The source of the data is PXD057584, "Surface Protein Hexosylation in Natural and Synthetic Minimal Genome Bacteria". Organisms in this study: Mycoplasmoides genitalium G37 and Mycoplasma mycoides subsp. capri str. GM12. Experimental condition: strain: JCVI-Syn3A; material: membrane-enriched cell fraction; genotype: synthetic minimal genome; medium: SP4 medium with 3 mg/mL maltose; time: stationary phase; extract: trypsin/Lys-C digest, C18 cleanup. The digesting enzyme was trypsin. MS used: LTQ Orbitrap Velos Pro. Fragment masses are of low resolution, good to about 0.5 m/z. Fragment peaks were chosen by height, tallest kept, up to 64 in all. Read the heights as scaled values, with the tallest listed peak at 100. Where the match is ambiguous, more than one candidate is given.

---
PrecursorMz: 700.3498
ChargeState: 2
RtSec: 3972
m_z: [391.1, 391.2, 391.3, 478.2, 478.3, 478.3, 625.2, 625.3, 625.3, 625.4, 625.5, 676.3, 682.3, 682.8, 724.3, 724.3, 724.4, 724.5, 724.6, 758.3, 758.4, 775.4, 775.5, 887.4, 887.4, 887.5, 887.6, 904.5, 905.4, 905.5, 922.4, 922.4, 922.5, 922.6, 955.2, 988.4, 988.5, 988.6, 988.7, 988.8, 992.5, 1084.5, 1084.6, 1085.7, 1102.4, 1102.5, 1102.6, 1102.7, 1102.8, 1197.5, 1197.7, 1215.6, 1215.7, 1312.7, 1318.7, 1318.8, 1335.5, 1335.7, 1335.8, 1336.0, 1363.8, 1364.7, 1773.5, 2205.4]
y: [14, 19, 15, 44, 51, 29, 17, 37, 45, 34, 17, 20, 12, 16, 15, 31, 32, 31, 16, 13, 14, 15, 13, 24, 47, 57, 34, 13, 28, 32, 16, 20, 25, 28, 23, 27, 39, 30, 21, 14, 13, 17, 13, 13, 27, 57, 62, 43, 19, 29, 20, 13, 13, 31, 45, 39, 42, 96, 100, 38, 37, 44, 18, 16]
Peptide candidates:
1. SPINTYVFSPM(ox)K, near certain
Theoretical neutral mass: 1398.6853 Da
Mass error: -0.2 ppm
Share of listed intensity explained: 28%
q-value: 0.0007
Protein: Cell division protein SepF (TS59_0644, A0AAE2JSR6)
Position in protein: 67-78
Fragment matches: 391.2 y3 | 478.3 y4 | 625.3 y5 | 676.3 b6 | 724.4 y6 | 758.4 b7-17 | 775.4 b7 | 887.5 y7 | 904.5 b8-18 | 905.5 b8-17 | 922.6 b8 | 988.5 y8 | 992.5 b9-17 | 1084.5 y9-18 | 1102.6 y9 | 1197.7 y10-18 | 1215.7 y10 | 1312.7 y11